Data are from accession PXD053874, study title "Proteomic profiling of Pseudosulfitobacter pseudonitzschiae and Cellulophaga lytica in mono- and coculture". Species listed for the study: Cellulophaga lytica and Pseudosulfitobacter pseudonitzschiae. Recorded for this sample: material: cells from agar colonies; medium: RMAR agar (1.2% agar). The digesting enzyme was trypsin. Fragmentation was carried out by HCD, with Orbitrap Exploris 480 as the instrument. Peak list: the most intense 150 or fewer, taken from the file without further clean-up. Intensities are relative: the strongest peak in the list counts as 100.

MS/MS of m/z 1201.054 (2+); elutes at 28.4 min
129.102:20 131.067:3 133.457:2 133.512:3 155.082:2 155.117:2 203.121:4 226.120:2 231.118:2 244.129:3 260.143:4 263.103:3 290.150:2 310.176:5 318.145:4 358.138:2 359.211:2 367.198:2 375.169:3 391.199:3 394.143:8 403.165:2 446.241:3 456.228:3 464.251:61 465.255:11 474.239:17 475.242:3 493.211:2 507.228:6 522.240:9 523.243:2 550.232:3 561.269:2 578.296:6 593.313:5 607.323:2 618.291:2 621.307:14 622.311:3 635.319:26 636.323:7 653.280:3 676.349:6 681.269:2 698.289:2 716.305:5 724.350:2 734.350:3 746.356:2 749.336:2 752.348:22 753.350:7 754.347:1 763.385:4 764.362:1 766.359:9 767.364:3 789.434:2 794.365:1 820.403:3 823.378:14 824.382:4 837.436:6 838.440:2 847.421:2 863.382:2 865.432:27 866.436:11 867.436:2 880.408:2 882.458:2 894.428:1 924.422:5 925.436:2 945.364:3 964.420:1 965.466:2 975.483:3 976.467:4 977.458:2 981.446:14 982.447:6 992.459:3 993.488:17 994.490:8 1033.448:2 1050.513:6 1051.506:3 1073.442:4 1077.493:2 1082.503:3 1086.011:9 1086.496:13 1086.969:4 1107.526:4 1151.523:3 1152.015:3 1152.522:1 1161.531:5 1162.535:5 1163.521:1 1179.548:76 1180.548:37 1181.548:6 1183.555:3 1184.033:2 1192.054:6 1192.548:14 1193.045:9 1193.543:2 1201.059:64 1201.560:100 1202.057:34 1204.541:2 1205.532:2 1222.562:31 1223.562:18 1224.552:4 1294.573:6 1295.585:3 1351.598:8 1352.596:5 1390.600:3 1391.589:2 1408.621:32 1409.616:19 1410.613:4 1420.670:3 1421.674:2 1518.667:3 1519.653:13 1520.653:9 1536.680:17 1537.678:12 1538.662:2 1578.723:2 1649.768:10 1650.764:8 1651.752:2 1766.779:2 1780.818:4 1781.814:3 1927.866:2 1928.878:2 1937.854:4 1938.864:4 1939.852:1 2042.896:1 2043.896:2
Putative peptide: VMKDFMIQGGDPTGTGMGNPGYK
P(correct): 99%
Modified residues: none
Molecular formula: C103H161N27O33S3
Calculated monoisotopic mass: 2400.0912 Da
Share of listed intensity explained: 90%
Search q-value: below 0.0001
From protein: peptidylprolyl isomerase (Celly_0268, F0RH65)
Protein positions: 86-108
Protein's organism: Cellulophaga lytica
Measured neutral mass: 2400.093 Da
Assignments: y1-H2O at 129.102, int PG at 155.082, a2 at 203.121, b2 at 231.118, int KD at 244.129, int MK at 260.143, int DF at 263.103, y2 at 310.176, int PGY at 318.145, int QGGD at 358.138, b3 at 359.211, y3 at 367.198, int MKD at 375.169, int KDF at 391.199, int DFM at 394.143, y4-H2O at 446.241, b4-H2O at 456.228, y4 at 464.251, y4 isotope at 465.255, b4 at 474.239, b4 isotope at 475.242, int DFMI at 507.228, int MKDF at 522.240, int MKDF isotope at 523.243, y5-NH3 at 561.269, y5 at 578.296, a5 at 593.313, y6-NH3 at 618.291, b5 at 621.307, b5 isotope at 622.311, y6 at 635.319, y6 isotope at 636.323, a6 at 724.350, y7-NH3 at 749.336, b6 at 752.348, b6 isotope at 753.350, b6 2nd isotope at 754.347, y7 at 766.359, y7 isotope at 767.364, y8 at 823.378, y8 isotope at 824.382, a7 at 837.436, a7 isotope at 838.440, b7-H2O at 847.421, b7 at 865.432, b7 isotope at 866.436, b7 2nd isotope at 867.436, y9 at 924.422, b8-H2O at 975.483, b8-NH3 at 976.467, y10 at 981.446, y10 isotope at 982.447, b8 at 993.488, b8 isotope at 994.490, b9 at 1050.513, y21-NH3^2+ at 1077.493, y11 at 1082.503, y21^2+ at 1086.011, b10 at 1107.526, y22^2+ at 1151.523, y22^2+ isotope at 1152.015, y22^2+ 2nd isotope at 1152.522, y12-H2O at 1161.531, y12-NH3 at 1162.535, y12 at 1179.548, y12 isotope at 1180.548, y12 2nd isotope at 1181.548, p-H2O^2+ at 1192.054, p-NH3^2+ at 1192.548, p-NH3^2+ isotope at 1193.045, p-NH3^2+ 2nd isotope at 1193.543, p^2+ at 1201.059, p^2+ isotope at 1201.560, p^2+ 2nd isotope at 1202.057, b11-H2O at 1204.541, b11-NH3 at 1205.532, b11 at 1222.562, b11 isotope at 1223.562, y13 at 1294.573, y13 isotope at 1295.585, y14 at 1351.598, y14 isotope at 1352.596, y15-H2O at 1390.600, y15 at 1408.621, y15 isotope at 1409.616, y15 2nd isotope at 1410.613, b13 at 1420.670, b13 isotope at 1421.674, y16-H2O at 1518.667, y16-NH3 at 1519.653, y16-NH3 isotope at 1520.653, y16 at 1536.680, y16 isotope at 1537.678, b15 at 1578.723, y17 at 1649.768, y17 isotope at 1650.764, b17 at 1766.779, y18 at 1780.818, y18 isotope at 1781.814, y19 at 1927.866, y19 isotope at 1928.878, b19 at 1937.854, b19 isotope at 1938.864, b19 2nd isotope at 1939.852, y20 at 2042.896, y20 isotope at 2043.896